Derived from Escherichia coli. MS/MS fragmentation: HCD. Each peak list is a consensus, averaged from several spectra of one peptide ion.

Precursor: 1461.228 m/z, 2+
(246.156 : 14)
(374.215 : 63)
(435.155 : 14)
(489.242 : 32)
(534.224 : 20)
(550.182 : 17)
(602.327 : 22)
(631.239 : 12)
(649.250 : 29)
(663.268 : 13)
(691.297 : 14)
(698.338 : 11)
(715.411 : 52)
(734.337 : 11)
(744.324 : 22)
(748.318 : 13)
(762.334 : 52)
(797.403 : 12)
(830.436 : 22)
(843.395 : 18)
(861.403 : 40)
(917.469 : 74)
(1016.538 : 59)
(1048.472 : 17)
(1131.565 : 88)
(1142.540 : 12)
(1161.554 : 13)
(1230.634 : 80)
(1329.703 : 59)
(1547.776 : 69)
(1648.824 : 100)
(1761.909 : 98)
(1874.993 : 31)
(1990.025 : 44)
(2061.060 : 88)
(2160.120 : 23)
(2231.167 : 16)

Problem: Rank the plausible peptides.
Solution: VLDDTM(ox)AVADILTSMVVDVSDLLDQAR (0.99)

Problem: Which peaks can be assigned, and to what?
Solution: y2 at 246.156, y3 at 374.215, y4 at 489.242, y5 at 602.327, y6 at 715.411, y7 at 830.436, y8 at 917.469, y9 at 1016.538, y10 at 1131.565, y11 at 1230.634, y12 at 1329.703, y14 at 1547.776, y15 at 1648.824, y16 at 1761.909, y17 at 1874.993, y18 at 1990.025, y19 at 2061.060, y20 at 2160.120, y21 at 2231.167, b6 at 691.297, b7 at 762.334, b8 at 861.403, b7-CH4SO at 698.338, b7-H2O at 744.324, b8-CH4SO at 797.403, b8-H2O at 843.395, b11-H2O at 1142.540, a7 at 734.337, internal-DTM(ox)A at 435.155

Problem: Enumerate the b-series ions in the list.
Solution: b6, b7 and b8.

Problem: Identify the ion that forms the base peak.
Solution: m/z 1648.824, ion y15, the last 15 residues (TSMVVDVSDLLDQAR), charge 1+.